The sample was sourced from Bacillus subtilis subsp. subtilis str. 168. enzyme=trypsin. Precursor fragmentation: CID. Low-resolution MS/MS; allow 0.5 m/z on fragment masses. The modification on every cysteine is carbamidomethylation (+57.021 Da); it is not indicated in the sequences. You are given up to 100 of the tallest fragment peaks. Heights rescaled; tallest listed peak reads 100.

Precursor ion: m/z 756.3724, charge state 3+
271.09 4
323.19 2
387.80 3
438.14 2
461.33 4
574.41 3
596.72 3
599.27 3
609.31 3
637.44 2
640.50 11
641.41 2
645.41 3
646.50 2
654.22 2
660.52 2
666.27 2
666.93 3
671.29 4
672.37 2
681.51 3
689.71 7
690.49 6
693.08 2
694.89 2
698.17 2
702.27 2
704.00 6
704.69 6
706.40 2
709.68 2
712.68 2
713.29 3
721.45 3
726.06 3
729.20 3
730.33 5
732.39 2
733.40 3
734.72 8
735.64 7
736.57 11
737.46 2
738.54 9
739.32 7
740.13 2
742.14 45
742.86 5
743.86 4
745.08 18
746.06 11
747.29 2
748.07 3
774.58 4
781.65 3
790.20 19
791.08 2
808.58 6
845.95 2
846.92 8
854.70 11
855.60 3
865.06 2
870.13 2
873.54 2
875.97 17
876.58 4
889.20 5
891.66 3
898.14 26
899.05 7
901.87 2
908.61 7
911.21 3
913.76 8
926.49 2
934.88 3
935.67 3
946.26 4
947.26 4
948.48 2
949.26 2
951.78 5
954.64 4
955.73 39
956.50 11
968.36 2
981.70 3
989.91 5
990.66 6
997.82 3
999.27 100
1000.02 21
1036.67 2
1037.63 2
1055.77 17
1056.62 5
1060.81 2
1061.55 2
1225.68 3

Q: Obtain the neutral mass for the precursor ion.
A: That works out to 2266.095 Da: (m/z − 1.00728) × 3.

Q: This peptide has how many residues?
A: 20 residues.

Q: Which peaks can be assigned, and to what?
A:
m/z 271.09: b2
m/z 461.33: y4
m/z 574.41: y5
m/z 640.50: y11++
m/z 645.41: y6
m/z 738.54: b13-H2O++
m/z 742.14: b7-H2O
m/z 774.58: y7
m/z 790.20: y14++
m/z 854.70: y15++
m/z 898.14: y16++
m/z 955.73: y17++
m/z 999.27: y18++
m/z 1036.67: y9
m/z 1055.77: y19++

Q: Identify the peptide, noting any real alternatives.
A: [Carbamyl]-NISDSEAEVSRFDEAIARSK
Est. probability: 0.85

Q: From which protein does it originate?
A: Phosphoenolpyruvate-protein phosphotransferase (ptsI, P08838), residues 32 to 51.

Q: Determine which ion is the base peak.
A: It is y18++ at m/z 999.27: the last 18 residues (SDSEAEVSRFDEAIARSK), charge 2+.